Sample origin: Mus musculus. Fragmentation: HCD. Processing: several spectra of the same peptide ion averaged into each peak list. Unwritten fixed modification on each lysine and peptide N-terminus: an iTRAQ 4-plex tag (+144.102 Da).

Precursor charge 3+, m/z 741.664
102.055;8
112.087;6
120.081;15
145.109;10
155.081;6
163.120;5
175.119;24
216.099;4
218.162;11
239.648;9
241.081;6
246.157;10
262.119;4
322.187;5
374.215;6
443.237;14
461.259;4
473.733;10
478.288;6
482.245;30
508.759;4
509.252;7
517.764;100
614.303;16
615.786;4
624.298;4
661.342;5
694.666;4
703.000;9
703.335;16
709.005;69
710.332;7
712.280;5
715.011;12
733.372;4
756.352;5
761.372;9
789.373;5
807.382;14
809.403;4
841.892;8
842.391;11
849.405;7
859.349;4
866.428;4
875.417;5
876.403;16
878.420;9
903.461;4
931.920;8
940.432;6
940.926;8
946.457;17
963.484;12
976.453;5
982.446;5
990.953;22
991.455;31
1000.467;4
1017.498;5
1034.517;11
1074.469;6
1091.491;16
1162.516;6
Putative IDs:
1. TQS[Phospho]GNFNTDAPGMAEFRR	near certain
Monoisotopic mass: 2221.9698 Da; Bond coverage: 11 of 17; From protein: Liprin-beta-2 (Ppfibp2, O35711); Location: 516-533; Stretches of unproven order: G4-N5, N7-D9, M13-E15, F16-R17
Peak assignments: y9++ 517.764, parent-H3PO4+++ 709.005, y8++ 482.245, y1+ 175.119, y8-NH3+ 946.457, y16-H3PO4++ 876.403, b9-H3PO4+ 1091.491, b5-H3PO4+ 614.303, imm(F) 120.081, b3-H3PO4+ 443.237, y8+ 963.484, y15++ iso1 842.391, y9+ 1034.517, a1+ 218.162, cleaved tag 145.109, b1+ 246.157, y8-NH3++ 473.733, b6-H3PO4+ 761.372, y3++ 239.648, y15++ 841.892, imm(E) 102.055, y17-H3PO4++ iso1 940.926, y7-NH3+ 849.405, y9-NH3++ 509.252, y3+ 478.288, y17-H3PO4++ 940.432, imm(R-NH3) 112.087, internal PG 155.081, b10-H3PO4+ 1162.516, b2+ 374.215, y5-NH3+ 661.342, b5+ 712.280, b7-H3PO4+ 875.417, y13++ 756.352, b8-H3PO4+ 976.453, y9-NH3+ 1017.498, b6+ 859.349, y6+ 809.403, y9-H2O++ 508.759, internal NF 262.119, internal NT 216.099, y3-NH3+ 461.259, y7+ 866.428